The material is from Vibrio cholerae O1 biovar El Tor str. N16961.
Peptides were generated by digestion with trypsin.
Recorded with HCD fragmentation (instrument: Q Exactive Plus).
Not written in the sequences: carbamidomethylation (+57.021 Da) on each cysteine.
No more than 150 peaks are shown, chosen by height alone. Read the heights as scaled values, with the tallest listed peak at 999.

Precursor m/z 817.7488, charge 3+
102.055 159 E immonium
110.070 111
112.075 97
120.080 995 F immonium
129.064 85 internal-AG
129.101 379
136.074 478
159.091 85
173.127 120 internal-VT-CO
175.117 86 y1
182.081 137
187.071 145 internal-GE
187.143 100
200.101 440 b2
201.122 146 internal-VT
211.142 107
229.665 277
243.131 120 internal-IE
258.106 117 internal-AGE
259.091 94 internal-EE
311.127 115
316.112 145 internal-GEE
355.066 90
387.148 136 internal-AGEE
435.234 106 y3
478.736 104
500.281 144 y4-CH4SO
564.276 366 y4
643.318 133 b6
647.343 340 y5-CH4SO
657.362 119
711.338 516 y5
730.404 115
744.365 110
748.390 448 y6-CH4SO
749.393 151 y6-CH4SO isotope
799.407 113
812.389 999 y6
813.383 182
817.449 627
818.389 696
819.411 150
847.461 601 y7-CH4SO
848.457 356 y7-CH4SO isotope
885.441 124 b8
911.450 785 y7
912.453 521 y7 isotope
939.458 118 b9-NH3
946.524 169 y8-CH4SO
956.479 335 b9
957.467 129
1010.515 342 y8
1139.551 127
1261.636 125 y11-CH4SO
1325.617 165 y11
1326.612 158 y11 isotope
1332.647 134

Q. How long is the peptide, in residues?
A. Its length is 22 residues.

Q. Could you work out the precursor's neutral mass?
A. 2450.225 Da = 3 × (m/z − 1.00728).

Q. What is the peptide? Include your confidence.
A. AQAQMIELAVAGEEVVTFELM[Oxidation]R [99%]

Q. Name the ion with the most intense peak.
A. What appears at m/z 812.389 is y6, namely the last 6 residues (TFELMR), charge 1+.

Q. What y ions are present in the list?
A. y1, y3, y4, y5, y6, y7, y8 and y11.